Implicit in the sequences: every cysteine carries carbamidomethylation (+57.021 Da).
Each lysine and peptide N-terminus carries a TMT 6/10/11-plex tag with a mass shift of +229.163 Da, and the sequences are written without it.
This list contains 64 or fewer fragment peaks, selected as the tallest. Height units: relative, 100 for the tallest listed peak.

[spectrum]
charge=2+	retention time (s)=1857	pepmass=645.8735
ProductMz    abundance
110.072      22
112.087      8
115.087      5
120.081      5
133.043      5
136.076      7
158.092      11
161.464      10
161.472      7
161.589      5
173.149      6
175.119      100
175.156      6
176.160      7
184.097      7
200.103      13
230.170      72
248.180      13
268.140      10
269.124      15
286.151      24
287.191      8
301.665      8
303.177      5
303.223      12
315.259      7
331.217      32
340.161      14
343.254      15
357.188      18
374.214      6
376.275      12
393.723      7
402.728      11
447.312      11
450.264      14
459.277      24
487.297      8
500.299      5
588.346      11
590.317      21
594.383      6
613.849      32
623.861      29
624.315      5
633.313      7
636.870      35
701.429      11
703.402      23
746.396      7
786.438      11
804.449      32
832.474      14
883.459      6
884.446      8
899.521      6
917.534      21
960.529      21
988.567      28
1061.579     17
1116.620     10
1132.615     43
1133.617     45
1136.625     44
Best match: TQMLTLAQR
Assignment confidence: 99%
Competing matches: -
Chemical formula: C52[13C]4H100N15[15N]O16S
Calculated mass: 1289.7328 Da
Bond coverage: 8 of 8
Peak identities: 112.09 [imm R-NH3]; 158.09 [y1-NH3]; 175.12 [y1]; 200.10 [internal-AQ]; 230.17 [tag ion]; 286.15 [y2-NH3]; 303.18 [y2]; 303.22 [a1]; 331.22 [b1]; 357.19 [y3-NH3]; 374.21 [y3]; 459.28 [b2]; 487.30 [y4]; 588.35 [y5]; 590.32 [b3]; 636.87 [precursor-H2O++]; 701.43 [y6]; 703.40 [b4]; 786.44 [b5-H2O]; 804.45 [b5]; 832.47 [y7]; 899.52 [b6-H2O]; 917.53 [b6]; 960.53 [y8]; 988.57 [b7]; 1116.62 [b8]

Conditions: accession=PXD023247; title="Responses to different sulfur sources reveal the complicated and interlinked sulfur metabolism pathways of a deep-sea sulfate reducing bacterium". The sample was prepared from Oceanidesulfovibrio marinus. Cleaved with trypsin. Instrument = Q Exactive Plus; fragmentation = HCD.